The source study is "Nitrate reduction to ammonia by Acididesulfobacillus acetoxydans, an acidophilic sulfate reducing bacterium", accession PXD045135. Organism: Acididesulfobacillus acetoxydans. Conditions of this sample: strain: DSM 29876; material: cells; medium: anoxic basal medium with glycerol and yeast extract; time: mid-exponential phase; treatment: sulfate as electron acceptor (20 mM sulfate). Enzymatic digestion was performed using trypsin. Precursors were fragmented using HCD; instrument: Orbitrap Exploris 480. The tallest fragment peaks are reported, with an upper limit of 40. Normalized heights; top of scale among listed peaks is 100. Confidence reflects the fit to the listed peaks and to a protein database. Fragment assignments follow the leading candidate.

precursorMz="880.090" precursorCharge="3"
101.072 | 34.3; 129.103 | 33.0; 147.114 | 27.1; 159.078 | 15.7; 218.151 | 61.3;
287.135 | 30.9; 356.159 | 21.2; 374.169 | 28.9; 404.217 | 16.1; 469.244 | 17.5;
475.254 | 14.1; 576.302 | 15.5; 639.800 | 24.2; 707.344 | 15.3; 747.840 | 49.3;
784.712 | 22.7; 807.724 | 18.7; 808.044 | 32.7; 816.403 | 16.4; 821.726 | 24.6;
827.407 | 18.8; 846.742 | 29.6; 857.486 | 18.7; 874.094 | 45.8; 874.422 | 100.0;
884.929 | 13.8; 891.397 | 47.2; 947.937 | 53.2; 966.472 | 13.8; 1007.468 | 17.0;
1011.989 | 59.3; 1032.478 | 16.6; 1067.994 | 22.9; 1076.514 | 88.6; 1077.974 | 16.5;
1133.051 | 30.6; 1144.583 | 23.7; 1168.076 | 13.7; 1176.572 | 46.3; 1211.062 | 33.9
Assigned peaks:
mz,ion
147.114,y1
218.151,y2
404.217,y4
475.254,y5
576.302,y6
707.344,y7
1007.468,y9
639.800,y11^2+
747.840,y13^2+
891.397,y16^2+
947.937,y17^2+
1011.989,y18^2+
1076.514,y19^2+
1133.051,y20^2+
1176.572,y21^2+
784.712,y21^3+
159.078,b2
287.135,b3
374.169,b4
857.486,b8
1144.583,b11
816.403,b15^2+
884.929,b16^2+
966.472,b17^2+
1211.062,b22^2+
129.103,y1-H2O
1067.994,y19-NH3^2+
356.159,b4-H2O
469.244,b5-H2O
874.094,parent-H2O^3+
874.422,parent-NH3^3+
101.072,Imm-Q
Candidate: TGQSIEKITADTDRDHYMTAGEAK
ID confidence: 0.99
Mods: none
Elemental formula: C109H176N32O42S
Monoisotopic mass: 2637.2341 Da
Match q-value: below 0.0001
Source protein: ATP-dependent Clp protease proteolytic subunit (clpP, A0A8S0WKV6)
Species: Acididesulfobacillus acetoxydans
Residues the ladder does not order: T1-G2, T9-D11, T12-D13, R14-D15, G21-E22